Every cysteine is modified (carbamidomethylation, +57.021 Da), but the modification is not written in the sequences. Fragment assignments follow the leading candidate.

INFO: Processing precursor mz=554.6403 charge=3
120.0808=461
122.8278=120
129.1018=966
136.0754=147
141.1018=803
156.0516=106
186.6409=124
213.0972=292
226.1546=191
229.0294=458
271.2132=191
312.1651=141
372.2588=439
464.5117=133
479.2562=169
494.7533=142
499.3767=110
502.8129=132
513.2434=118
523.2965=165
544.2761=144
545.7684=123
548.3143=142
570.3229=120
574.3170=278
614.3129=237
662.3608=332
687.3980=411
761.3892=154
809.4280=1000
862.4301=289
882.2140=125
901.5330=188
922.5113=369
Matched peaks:
ion	m/z
immonium F	120.08
y_1-H2O	129.10
y_3	372.26
b_9-H2O^2+	479.26
y_5	574.32
b_6	614.31
y_6	687.40
b_7	761.39
b_8	862.43
y_8	901.53
Best candidate: KEVGEAFTILSDPKK (fairly high)
PTMs: none | Molecular formula: C75H124N18O24 | Matched intensity: 39% | Bonds covered: 6 of 14 | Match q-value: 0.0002 | Protein: DnaJ homolog subfamily C member 7 (DNAJC7, Q99615) | Residues: 429-443 | Protein's organism: Homo sapiens

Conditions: Source species: Homo sapiens. Experimental condition: material: frontal cortex; clinical group: Alzheimer's disease. The enzyme used for digestion was Lys-N. Peptides were fragmented with HCD and the spectra were recorded on Orbitrap Eclipse.